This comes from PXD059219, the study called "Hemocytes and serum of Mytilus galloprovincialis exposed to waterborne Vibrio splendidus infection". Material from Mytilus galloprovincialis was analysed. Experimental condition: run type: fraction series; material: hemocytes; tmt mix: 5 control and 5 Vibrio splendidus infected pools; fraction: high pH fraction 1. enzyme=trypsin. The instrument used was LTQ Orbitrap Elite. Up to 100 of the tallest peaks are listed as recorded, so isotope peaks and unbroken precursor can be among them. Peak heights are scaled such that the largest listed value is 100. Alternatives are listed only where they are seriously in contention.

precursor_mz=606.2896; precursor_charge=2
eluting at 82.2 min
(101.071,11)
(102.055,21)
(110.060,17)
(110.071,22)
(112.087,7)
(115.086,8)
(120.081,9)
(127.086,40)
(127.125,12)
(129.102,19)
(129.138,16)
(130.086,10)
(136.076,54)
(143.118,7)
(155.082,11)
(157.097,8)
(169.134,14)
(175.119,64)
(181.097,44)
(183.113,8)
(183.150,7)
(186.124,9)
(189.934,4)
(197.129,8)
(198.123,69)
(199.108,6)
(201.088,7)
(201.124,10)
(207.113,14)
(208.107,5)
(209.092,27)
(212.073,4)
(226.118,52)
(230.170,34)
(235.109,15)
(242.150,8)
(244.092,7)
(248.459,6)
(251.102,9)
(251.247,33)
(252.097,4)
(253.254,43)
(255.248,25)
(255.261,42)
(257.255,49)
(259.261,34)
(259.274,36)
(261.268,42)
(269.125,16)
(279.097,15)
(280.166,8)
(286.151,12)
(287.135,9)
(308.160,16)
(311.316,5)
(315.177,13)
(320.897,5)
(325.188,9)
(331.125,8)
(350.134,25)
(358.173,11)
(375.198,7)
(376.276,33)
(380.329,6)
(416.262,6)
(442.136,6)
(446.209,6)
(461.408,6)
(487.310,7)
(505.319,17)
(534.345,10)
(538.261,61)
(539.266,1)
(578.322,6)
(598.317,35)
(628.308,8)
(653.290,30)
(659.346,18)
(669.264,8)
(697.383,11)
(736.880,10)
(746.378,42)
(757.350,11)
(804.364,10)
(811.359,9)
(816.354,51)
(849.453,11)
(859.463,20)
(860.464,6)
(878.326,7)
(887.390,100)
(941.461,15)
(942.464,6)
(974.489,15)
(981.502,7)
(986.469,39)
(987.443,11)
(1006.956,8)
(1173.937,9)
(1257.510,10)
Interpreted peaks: 101.071 -> Q immonium; 102.055 -> E immonium; 112.087 -> R-NH3 immonium; 127.086 -> a1; 136.076 -> Y immonium; 155.082 -> b1; 175.119 -> y1; 198.123 -> a2; 208.107 -> b2-H2O; 209.092 -> b2-NH3; 226.118 -> b2; 242.150 -> internal-AVA; 286.151 -> y2-H2O; 287.135 -> y2-NH3; 308.160 -> b3-NH3; 325.188 -> b3; 350.134 -> internal-AYD; 358.173 -> y3-NH3; 375.198 -> y3; 538.261 -> y4; 539.266 -> y4 M+1; 653.290 -> y5; 816.354 -> y6; 887.390 -> y7; 986.469 -> y8
Potential peptides:
1. (+26.02)-QAVAYDYAER (prob. 75%)